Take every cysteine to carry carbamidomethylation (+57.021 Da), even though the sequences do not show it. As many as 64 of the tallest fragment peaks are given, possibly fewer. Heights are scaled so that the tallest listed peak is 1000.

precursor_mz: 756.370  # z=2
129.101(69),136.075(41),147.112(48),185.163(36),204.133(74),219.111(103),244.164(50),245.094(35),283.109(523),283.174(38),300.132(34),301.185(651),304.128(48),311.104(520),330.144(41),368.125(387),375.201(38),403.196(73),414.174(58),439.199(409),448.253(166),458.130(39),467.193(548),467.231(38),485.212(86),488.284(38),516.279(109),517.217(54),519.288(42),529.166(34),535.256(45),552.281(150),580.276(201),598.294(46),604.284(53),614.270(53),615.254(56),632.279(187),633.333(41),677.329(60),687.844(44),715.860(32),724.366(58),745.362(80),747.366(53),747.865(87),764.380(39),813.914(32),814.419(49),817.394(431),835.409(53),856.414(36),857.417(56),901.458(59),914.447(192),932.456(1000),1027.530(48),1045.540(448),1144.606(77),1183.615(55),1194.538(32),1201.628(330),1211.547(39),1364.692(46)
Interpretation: M[Oxidation]YGVLPW[Oxidation]NAFPGK
Confidence: 90%
Molecular formula: C72H102N16O18S
Theoretical neutral mass: 1510.7279 Da
Explained intensity: 79%
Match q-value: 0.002
Species: Homo sapiens
Measured neutral mass: 1510.725 Da
Residues whose order the peaks leave open: none
Annotated peaks:
* 147.112 = y1
* 204.133 = y2
* 301.185 = y3
* 448.253 = y4
* 519.288 = y5
* 633.333 = y6
* 835.409 = y7
* 932.456 = y8
* 1045.540 = y9
* 1144.606 = y10
* 1201.628 = y11
* 1364.692 = y12
* 311.104 = b2
* 368.125 = b3
* 467.193 = b4
* 580.276 = b5
* 677.329 = b6
* 1211.547 = b10
* 129.101 = y1-H2O
* 283.174 = y3-H2O
* 304.128 = b3-CH4SO
* 403.196 = b4-CH4SO
* 516.279 = b5-CH4SO
* 283.109 = a2
* 439.199 = a4
* 552.281 = a5
* 724.366 = prec-CH4SO++
* 747.366 = prec-H2O++
* 219.111 = int AF
* 300.132 = int PW[Oxidation]
* 414.174 = int PW[Oxidation]N
* 485.212 = int PW[Oxidation]NA
* 632.279 = int PW[Oxidation]NAF
* 136.075 = imm Y
* 747.865 = prec-H2O++ iso1

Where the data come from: The sample material stems from Homo sapiens. Enzyme: trypsin. Run on Orbitrap Fusion Lumos, fragmented with HCD.